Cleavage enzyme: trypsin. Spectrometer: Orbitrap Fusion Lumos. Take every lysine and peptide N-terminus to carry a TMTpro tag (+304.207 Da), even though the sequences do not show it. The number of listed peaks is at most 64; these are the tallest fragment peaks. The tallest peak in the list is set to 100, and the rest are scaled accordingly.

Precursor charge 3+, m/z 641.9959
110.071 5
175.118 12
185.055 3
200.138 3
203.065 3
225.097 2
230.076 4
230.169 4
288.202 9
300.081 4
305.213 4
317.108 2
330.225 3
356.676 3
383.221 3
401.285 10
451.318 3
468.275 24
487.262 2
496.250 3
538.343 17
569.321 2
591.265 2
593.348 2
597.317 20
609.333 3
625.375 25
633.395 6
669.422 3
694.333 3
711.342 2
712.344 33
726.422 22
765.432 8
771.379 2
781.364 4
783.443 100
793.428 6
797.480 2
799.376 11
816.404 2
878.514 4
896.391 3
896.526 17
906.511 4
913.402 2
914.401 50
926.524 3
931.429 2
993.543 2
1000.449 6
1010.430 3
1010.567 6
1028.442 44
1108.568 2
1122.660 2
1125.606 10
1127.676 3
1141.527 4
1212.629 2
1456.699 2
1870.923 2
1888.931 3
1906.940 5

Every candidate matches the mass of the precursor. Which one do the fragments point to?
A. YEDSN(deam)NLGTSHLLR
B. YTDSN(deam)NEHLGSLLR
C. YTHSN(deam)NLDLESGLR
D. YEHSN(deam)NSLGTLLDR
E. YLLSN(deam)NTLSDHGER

Which one? A, YEDSN(deam)NLGTSHLLR.

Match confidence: 99%
Ions assigned:
immonium H: 110.071
y1: 175.118
internal DS-H2O: 185.055
internal DS: 203.065
internal SH: 225.097
internal N(deam)N: 230.076
y2: 288.202
intact tag: 305.213
internal SN(deam)N: 317.108
y7-H2O^2+: 383.221
y3: 401.285
b1: 468.275
y4: 538.343
a2: 569.321
b2: 597.317
y5: 625.375
b3-H2O: 694.333
b3: 712.344
y6: 726.422
y7-H2O: 765.432
a4: 771.379
b4-H2O: 781.364
y7: 783.443
b4: 799.376
y8-H2O: 878.514
b5-H2O: 896.391
y8: 896.526
b5: 914.401
y9-NH3: 993.543
a6: 1000.449
b6-H2O: 1010.430
y9: 1010.567
b6: 1028.442
y10-NH3: 1108.568
y10: 1125.606
b7: 1141.527
y11: 1212.629
y13: 1456.699